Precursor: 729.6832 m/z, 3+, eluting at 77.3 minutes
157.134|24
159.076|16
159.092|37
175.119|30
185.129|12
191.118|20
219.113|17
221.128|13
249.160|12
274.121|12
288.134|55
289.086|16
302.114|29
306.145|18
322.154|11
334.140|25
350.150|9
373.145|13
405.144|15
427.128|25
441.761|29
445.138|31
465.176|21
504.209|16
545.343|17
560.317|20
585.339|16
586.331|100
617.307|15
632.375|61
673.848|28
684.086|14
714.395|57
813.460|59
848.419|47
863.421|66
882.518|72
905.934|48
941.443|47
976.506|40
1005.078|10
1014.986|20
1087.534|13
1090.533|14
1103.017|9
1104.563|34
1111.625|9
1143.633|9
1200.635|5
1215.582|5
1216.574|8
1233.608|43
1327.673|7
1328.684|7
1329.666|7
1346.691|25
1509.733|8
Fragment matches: 159.08: b_2, 159.09: immonium W, 191.12: internal FA-28, 219.11: internal FA, 274.12: internal DW-28, 288.13: b_3-18, 302.11: internal DW, 306.15: b_3, 322.15: internal WY-28, 334.14: internal FAD, 350.15: internal WY, 465.18: internal DWY, 560.32: y_4, 617.31: y_10^2, 673.85: y_11^2, 848.42: y_13^2, 863.42: y_7, 905.93: y_14^2, 941.44: y_15^2, 976.51: y_8, 1014.99: y_16^2, 1087.53: y_9-17, 1104.56: y_9, 1216.57: y_10-17, 1233.61: y_10, 1328.68: y_11-18, 1329.67: y_11-17, 1346.69: y_11
Putative peptide: GTFADWYLEQLTSDREQK, almost certain
Modified residues: none
Calculated monoisotopic mass: 2186.0280 Da
Matched intensity: 51%
Bond coverage: 10 of 17
From protein: IQ motif containing GTPase activating protein 3 (Iqgap3, F8VQ29)
Residues: 328-345
Protein's organism: Mus musculus
Observed mass: 2186.028 Da

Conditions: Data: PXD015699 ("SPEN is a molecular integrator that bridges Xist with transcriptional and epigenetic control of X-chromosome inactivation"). The sample originates from Mus musculus. Experimental condition: material: nuclear extract; extract: GFP-trap immunoprecipitate. Digestion: trypsin. Run on Q Exactive HF-X, fragmented with HCD.